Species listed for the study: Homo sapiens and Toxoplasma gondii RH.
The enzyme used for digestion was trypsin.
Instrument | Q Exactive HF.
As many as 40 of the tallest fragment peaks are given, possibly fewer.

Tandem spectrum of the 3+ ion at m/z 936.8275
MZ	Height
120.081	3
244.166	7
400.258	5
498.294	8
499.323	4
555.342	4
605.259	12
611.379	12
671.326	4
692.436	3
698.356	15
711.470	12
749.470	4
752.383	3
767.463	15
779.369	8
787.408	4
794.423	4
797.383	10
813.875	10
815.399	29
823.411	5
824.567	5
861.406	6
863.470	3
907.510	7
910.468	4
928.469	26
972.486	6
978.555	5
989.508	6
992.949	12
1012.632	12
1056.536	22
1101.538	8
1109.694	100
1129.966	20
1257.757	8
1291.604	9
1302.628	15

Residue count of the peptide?
It has 25 residues.

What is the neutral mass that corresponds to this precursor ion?
The neutral mass is 2807.461 Da, from (m/z − 1.00728) × 3.

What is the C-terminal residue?
Lysine [K].

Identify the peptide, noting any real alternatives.
LSQM[Oxidation]EPLLQMDYSFPSTIVLVGVPK
Est. probability: 0.99
Competing matches: none

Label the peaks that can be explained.
120.081 [immonium F] | 244.166 [y2+] | 400.258 [y4+] | 498.294 [int(PSTIV)] | 499.323 [y5+] | 555.342 [y11++] | 605.259 [b5+] | 611.379 [int(PSTIVL)] | 698.356 [int(PLLQMD)] | 711.470 [y7+] | 797.383 [b7-H2O+] | 815.399 [b7+] | 824.567 [y8+] | 910.468 [b8-H2O+] | 928.469 [b8+] | 1012.632 [y10+] | 1056.536 [b9+] | 1109.694 [y11+] | 1302.628 [b11+]

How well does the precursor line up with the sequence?
The expected m/z is 936.8236, making the error +4.2 ppm.